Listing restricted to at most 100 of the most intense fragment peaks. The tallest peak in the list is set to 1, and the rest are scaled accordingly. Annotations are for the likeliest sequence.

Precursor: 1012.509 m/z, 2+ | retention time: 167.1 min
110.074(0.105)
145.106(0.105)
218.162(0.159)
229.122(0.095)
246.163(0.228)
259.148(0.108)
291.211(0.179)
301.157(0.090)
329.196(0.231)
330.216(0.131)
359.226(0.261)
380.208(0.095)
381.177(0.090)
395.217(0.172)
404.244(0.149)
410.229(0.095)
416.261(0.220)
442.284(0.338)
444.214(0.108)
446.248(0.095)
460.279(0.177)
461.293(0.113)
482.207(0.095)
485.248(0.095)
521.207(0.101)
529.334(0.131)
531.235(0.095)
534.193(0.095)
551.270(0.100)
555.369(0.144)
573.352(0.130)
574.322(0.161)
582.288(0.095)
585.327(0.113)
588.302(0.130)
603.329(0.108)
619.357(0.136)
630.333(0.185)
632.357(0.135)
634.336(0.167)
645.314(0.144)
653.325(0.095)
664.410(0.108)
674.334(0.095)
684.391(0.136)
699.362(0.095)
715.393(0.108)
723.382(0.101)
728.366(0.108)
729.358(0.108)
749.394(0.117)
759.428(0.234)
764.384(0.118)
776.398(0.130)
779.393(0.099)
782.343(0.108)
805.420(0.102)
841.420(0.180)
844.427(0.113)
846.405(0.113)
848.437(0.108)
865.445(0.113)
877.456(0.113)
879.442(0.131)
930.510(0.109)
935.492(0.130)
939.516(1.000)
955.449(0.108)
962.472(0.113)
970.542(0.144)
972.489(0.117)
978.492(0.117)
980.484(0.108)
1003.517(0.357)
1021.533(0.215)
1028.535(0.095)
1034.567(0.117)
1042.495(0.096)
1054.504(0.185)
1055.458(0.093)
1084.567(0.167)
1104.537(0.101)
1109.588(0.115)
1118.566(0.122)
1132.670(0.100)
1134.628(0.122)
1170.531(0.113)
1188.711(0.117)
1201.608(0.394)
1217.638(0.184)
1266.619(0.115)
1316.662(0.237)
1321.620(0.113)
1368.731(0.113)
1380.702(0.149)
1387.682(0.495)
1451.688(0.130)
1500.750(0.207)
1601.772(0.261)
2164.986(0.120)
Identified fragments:
* 1003.52 = y8
* 1451.69 = y12
* 460.28 = b3
* 759.43 = b6
* 1021.53 = b8
* 1118.57 = b9
* 1217.64 = b10
* 442.28 = b3-18
* 555.37 = b4-18
* 218.16 = a1
Matches:
1. [iTRAQ4plex]-TLTIADFDPVLWDAM[Oxidation]R (0.90)
Mods: an iTRAQ 4-plex tag on the N-terminus and oxidation on M15
Formula: C89[13C]3H142N21[15N]O27S
Theoretical neutral mass: 2023.0206 Da
Cleavages seen: 6 of 15
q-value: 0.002
From protein: Serine hydroxymethyltransferase (glyA, B5ELV3)
Location: 5-20
Observed mass: 2023.003 Da
Order not shown by the fragments: T1-T3, A5-D6, F7-D8, L11-R16

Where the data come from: This one is from Acidithiobacillus ferrooxidans ATCC 53993. The study asks how the biomining acidophile Acidithiobacillus ferrooxidans ATCC 53993 copes with high cadmium concentrations. Cells grown without cadmium, cells adapted to 100 mM CdSO4 and cells given a 60 min shock in 75 mM CdSO4 were compared by iTRAQ 4-plex quantitative proteomics. The three labelled samples were pooled into one mix, which was injected three times as technical replicates. The sample: strain: ATCC 53993; material: cells; itraq mix: control (114), adapted to 100 mM CdSO4 (115), 60 min shock in 75 mM CdSO4 (116). Protease: trypsin. Instrument | TripleTOF 5600.